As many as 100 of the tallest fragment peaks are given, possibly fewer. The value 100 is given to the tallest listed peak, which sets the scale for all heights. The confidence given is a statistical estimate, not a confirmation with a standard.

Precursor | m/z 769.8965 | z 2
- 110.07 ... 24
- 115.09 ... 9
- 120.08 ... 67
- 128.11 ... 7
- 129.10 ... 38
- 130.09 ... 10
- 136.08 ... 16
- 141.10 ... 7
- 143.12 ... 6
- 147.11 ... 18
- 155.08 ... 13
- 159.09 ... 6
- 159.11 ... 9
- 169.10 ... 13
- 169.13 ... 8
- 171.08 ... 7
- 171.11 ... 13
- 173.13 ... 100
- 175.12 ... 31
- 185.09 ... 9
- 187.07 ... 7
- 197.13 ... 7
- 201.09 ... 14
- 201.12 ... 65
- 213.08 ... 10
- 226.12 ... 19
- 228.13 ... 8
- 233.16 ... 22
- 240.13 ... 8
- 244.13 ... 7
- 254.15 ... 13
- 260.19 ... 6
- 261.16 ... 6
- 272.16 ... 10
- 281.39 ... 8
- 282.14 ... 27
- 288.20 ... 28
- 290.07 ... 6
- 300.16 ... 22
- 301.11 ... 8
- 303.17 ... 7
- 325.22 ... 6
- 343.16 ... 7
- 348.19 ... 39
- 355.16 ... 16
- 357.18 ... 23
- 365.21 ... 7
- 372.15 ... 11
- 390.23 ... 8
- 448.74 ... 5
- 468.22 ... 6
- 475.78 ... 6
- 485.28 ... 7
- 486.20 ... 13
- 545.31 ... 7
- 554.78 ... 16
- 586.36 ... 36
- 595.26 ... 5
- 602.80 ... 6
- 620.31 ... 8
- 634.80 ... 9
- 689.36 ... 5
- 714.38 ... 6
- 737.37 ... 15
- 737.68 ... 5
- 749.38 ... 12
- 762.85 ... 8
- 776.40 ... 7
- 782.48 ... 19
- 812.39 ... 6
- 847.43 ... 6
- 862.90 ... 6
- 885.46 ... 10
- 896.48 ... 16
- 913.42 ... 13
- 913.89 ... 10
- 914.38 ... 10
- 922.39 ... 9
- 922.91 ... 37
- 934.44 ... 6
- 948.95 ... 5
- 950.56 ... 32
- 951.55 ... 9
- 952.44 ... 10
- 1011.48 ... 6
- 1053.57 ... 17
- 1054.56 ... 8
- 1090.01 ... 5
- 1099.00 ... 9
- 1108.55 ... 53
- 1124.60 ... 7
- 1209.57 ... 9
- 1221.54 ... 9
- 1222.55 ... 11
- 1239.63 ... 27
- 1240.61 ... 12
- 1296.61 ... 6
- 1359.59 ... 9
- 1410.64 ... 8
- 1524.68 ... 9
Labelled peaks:
129.10	y1-H2O
586.36	y5
950.56	y9
1239.63	y12
282.14	b3-H2O
357.18	b4
300.16	b3
782.48	y7
147.11	y1
1053.57	y10
201.09	b2
130.09	y1-NH3
272.16	a3
620.31	y12 2+
390.23	y3
244.13	y2-H2O
475.78	y9 2+
ID: [Acetyl]-ASVGECPAPVPVKDK
Est. probability: 99%
Mods: acetylation on the N-terminus
Formula: C67H111N17O22S
Intensity explained: 23%
Backbone bonds with an ion: 9 of 14
Source protein: ATP synthase F(0) complex subunit f, mitochondrial (ATP5MF, P56134)
Residues: 2-16
Organism: Homo sapiens
Measured neutral mass: 1537.778 Da

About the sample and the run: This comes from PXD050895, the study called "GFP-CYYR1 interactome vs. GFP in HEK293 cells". The biological source of the sample is Homo sapiens. Conditions of this sample: strain: HEK293; material: cell lysate; extract: GFP-Trap affinity pull-down. Proteins were subjected to digestion with trypsin. Precursors were fragmented using HCD; instrument: Q Exactive HF-X.